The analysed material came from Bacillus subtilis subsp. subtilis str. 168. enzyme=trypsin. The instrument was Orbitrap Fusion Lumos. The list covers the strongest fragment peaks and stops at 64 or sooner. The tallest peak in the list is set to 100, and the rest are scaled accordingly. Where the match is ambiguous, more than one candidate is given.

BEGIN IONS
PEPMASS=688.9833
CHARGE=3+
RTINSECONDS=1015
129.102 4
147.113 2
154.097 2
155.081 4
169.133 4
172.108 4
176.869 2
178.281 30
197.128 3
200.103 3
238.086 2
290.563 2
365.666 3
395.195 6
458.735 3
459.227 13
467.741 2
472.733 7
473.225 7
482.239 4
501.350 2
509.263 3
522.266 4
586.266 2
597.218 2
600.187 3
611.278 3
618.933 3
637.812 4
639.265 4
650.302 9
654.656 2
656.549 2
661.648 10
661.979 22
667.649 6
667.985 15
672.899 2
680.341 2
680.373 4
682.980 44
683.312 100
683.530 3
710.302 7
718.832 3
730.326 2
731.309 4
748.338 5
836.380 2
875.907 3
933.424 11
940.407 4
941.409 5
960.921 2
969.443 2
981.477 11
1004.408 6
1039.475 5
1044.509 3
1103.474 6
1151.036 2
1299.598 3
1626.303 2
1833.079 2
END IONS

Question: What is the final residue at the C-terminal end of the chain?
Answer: Lysine (K)

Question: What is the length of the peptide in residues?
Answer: Number of residues: 18.

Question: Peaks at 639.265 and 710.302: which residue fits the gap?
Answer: The peaks are 71.037 apart, matching alanine (A) with residue mass 71.037.

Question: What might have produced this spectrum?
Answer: QADEGKHPVVFM[Oxidation]AEDTM[Oxidation]K [0.99]

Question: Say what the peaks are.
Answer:
129.10 → y1-H2O
147.11 → y1
169.13 → internal-PV-CO
172.11 → a2
197.13 → internal-PV
200.10 → b2
395.20 → y3
472.73 → b9-H2O²⁺
473.23 → b9-NH3²⁺
522.27 → b10-H2O²⁺
611.28 → b6-H2O
639.27 → y5
650.30 → y11²⁺
667.65 → p-CH4SO³⁺
682.98 → p-H2O³⁺
683.31 → p-NH3³⁺
710.30 → y6
718.83 → y12²⁺
748.34 → b7-H2O
875.91 → y15²⁺
933.42 → y16²⁺
940.41 → y8-CH4SO
1004.41 → y8
1039.48 → y9-CH4SO
1044.51 → b10-NH3
1103.47 → y9
1299.60 → y11

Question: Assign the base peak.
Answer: m/z 683.312 is labelled p-NH3³⁺, which refers to the whole peptide after loss of ammonia.

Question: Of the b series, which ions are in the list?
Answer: b2.

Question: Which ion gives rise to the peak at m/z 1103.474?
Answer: That's y9 at m/z 1103.474, in other words the last 9 residues (VFMAEDTMK), charge 1+.

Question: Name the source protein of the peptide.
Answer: Putative phosphatase YkrA (ykrA, Q45494), residues 93 to 110.